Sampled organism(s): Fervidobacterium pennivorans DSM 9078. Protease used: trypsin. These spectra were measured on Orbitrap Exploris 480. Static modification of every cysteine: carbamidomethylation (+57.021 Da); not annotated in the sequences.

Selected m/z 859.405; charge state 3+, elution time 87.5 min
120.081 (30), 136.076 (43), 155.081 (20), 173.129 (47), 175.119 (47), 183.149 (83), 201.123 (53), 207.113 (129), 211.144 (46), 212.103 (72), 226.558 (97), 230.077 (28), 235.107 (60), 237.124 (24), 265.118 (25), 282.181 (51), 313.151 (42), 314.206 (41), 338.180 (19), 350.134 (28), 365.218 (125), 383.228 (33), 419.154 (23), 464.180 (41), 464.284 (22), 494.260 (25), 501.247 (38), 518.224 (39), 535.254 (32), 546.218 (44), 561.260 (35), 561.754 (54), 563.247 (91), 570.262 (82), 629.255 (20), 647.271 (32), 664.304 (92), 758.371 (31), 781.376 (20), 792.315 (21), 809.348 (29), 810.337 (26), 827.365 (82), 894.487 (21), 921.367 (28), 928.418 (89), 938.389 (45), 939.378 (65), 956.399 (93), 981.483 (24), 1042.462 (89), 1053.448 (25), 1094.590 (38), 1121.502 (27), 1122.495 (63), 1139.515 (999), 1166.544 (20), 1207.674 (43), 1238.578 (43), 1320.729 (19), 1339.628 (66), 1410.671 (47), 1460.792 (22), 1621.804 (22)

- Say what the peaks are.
  Imm-F 120.081; Imm-Y 136.076; internal VT-28 173.129; y1 175.119; internal PI-28 183.149; internal VT 201.123; a2 207.113; internal PI 211.144; internal PN 212.103; internal DN 230.077; b2 235.107; internal TY-28 237.124; internal TY 265.118; internal PIA 282.181; internal PNT 313.151; y2 338.180; b3 350.134; internal PIAT 383.228; b4 464.180; y3 501.247; a5 535.254; b5-17 546.218; y8-18(2+) 561.260; y8-17(2+) 561.754; b5 563.247; y8(2+) 570.262; b6-17 647.271; b7-18 809.348; b7-17 810.337; b7 827.365; y6 928.418; b8-18 938.389; b8-17 939.378; b8 956.399; y7 1042.462; b9 1053.448; y8-18 1121.502; y8-17 1122.495; y8 1139.515; b10 1166.544; y9 1238.578; y10 1339.628; y11 1410.671

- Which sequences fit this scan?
  SFDNVTYEPIATVPNTYYYYR
Confidence: 99%
Runners-up: none

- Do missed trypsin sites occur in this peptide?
  No.

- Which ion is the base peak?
  The identity of the m/z 1139.515 peak is y8: the last 8 residues (PNTYYYYR), charge 1+.

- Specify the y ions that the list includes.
  y1, y2, y3, y6, y7, y8, y9, y10 and y11.

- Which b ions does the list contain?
  b2, b3, b4, b5, b7, b8, b9 and b10.